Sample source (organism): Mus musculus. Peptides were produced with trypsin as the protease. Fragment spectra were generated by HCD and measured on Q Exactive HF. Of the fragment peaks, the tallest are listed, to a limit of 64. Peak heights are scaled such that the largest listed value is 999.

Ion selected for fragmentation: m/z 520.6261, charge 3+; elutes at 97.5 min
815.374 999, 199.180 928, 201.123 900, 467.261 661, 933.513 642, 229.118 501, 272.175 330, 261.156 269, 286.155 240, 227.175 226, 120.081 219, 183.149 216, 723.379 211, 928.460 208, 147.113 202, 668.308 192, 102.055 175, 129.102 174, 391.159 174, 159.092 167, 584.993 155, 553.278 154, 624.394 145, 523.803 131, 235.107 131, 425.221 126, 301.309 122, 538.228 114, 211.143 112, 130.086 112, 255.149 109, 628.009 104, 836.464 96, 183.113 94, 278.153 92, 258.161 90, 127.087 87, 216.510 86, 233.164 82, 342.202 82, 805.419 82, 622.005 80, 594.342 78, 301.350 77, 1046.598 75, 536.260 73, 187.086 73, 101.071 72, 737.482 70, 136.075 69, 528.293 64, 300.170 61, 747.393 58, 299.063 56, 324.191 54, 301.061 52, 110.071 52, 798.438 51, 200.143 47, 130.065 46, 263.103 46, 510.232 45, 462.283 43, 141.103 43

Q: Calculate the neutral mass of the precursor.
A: 1558.856 Da = 3 × (m/z − 1.00728).

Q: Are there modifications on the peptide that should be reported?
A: No, none to report.

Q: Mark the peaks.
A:
147.11: y1
723.38: y5
836.46: y6
933.51: y7
467.26: y7++
1046.60: y8
523.80: y8++
229.12: b2
129.10: y1-H2O
130.09: y1-NH3
201.12: a2
101.07: Imm-Q
102.06: Imm-E
136.08: Imm-Y
159.09: Imm-W

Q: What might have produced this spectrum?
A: DLVWLPIEQYRK 99%

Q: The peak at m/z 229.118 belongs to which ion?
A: The peak at m/z 229.118 is the ion b2, which here means the first 2 residues (DL), charge 1+.